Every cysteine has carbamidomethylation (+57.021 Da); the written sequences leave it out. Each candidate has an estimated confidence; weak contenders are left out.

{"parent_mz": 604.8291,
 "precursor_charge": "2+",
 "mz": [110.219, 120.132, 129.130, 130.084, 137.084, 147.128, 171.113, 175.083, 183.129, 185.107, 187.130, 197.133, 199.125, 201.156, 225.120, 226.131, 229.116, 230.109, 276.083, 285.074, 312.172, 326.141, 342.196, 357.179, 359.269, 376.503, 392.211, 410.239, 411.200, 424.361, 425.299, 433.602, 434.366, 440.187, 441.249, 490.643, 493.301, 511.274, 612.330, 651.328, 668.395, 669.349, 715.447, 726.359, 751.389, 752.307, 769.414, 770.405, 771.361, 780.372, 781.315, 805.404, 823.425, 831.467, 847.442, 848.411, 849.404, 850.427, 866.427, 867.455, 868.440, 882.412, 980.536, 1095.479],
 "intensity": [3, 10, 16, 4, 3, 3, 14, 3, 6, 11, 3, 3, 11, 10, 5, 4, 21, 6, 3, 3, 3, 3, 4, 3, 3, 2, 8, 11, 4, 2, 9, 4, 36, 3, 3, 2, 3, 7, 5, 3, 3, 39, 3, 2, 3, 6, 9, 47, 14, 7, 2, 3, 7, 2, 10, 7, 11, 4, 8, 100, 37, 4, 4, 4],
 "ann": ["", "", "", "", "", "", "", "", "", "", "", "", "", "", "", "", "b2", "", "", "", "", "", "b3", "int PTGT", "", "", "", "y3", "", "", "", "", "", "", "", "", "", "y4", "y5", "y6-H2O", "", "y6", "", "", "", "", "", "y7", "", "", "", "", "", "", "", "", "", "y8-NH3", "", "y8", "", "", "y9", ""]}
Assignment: LDIPTGTTPQR[+10.0083] (0.99)
PTMs: a heavy SILAC label on R11; Intensity explained: 42%; Bond coverage: 7 of 10; From protein: Kinesin-like protein KIF11 (KIF11, P52732); Location: 919-929; Observed mass: 1207.644 Da; Order taken from the database: L1-D2, P9-R11

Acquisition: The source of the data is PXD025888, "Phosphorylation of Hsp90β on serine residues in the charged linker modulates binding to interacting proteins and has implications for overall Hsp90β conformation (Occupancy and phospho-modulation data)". The sample under study is from Homo sapiens. Analysis was carried out on Orbitrap Fusion.